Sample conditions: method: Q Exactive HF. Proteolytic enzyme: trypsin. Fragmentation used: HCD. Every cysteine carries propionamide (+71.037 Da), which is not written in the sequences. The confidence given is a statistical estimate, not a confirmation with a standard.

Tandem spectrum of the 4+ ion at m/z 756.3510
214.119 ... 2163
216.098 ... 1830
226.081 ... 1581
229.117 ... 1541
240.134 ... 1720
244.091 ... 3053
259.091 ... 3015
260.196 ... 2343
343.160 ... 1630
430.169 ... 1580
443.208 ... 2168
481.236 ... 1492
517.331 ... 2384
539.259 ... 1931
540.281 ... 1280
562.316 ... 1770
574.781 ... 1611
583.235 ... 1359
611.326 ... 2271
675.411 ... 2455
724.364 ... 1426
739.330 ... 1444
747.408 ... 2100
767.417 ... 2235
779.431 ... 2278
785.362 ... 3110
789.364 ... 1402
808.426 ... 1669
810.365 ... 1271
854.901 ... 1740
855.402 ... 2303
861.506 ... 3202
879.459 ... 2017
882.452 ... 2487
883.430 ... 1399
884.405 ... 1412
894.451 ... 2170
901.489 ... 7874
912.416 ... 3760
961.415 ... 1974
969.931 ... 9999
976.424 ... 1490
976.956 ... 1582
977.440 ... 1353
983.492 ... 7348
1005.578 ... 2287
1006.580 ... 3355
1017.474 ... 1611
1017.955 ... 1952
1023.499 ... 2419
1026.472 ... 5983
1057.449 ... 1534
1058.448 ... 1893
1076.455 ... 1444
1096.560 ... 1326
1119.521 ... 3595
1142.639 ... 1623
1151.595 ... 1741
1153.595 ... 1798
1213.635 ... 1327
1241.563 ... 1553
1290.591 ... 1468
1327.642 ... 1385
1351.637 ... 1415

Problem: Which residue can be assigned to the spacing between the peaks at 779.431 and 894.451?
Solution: The gap equals 115.020 and corresponds to aspartate (D), which has a residue mass of 115.027.

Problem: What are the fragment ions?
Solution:
y2	260.196
int(EVN)	343.160
int(NEW)	430.169
b4	443.208
y4	517.331
y6	779.431
b7	785.362
y13-NH3++	789.364
y14++	854.901
y14++ iso1	855.402
y7	894.451
y15++	912.416
y16-NH3++	961.415
y16++	969.931
y17-H2O++	1017.474
y17-NH3++	1017.955
y8	1023.499
y17++	1026.472
y18++	1119.521
y9	1151.595
y21++	1290.591

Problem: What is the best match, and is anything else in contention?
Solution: ALEEVNEWLDDNQDAEKEDFDEKLK, near certain

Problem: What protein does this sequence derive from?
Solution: Uncharacterized protein (PANT1444_LOCUS8548, A0A7S0EII7, Phaeocystis antarctica), residues 615 to 639.

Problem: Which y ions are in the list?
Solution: y2, y4, y6, y7, y8, y9, y14, y15, y16, y17, y18 and y21.

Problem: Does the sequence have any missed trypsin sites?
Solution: missed=2; after K17 and K23.

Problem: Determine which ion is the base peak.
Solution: At m/z 969.931 the ion is y16++, which denotes the last 16 residues (DDNQDAEKEDFDEKLK), charge 2+.